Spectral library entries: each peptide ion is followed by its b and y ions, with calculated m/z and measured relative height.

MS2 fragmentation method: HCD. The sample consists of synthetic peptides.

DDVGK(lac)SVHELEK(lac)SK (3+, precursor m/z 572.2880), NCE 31
147.113 → 102 [y1],
231.061 → 451 [b2],
234.145 → 109 [y2],
330.130 → 76 [b3],
387.151 → 13 [b4],
387.187 → 1 [b7^2],
434.261 → 93 [y3],
471.748 → 169 [y7^2],
521.282 → 38 [y8^2],
563.304 → 67 [y4],
564.798 → 109 [y9^2],
587.267 → 15 [b5],
664.856 → 119 [y10^2],
674.299 → 10 [b6],
676.388 → 69 [y5],
693.367 → 999 [y11^2],
742.901 → 235 [y12^2],
800.415 → 2 [y13^2],
805.430 → 165 [y6],
942.489 → 183 [y7],
1041.557 → 34 [y8],
1128.589 → 99 [y9],
1328.706 → 1 [y10],
1385.727 → 4 [y11]

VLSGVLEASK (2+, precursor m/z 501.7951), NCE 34
147.113 → 127 [y1],
213.160 → 277 [b2],
234.145 → 87 [y2],
300.192 → 364 [b3],
305.182 → 206 [y3],
357.213 → 70 [b4],
434.225 → 173 [y4],
452.261 → 76 [y9^2],
547.309 → 202 [y5],
646.377 → 43 [y6],
703.398 → 168 [y7],
790.430 → 999 [y8],
903.515 → 445 [y9]

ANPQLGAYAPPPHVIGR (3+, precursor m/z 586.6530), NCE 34
175.119 → 55 [y1],
186.087 → 110 [b2],
232.140 → 47 [y2],
283.140 → 35 [b3],
291.180 → 75 [y5^2],
339.706 → 131 [y6^2],
345.224 → 65 [y3],
388.232 → 357 [y7^2],
411.199 → 31 [b4],
436.759 → 765 [y8^2],
444.293 → 80 [y4],
472.277 → 59 [y9^2],
524.283 → 26 [b5],
553.809 → 13 [y10^2],
581.352 → 75 [y5],
617.838 → 19 [y12^2],
652.341 → 14 [b7],
674.380 → 30 [y13^2],
678.405 → 449 [y6],
775.457 → 504 [y7],
786.936 → 20 [y15^2],
872.510 → 999 [y8],
886.442 → 11 [b9],
943.547 → 155 [y9],
1106.611 → 76 [y10],
1177.648 → 11 [y11],
1234.669 → 75 [y12],
1347.753 → 44 [y13]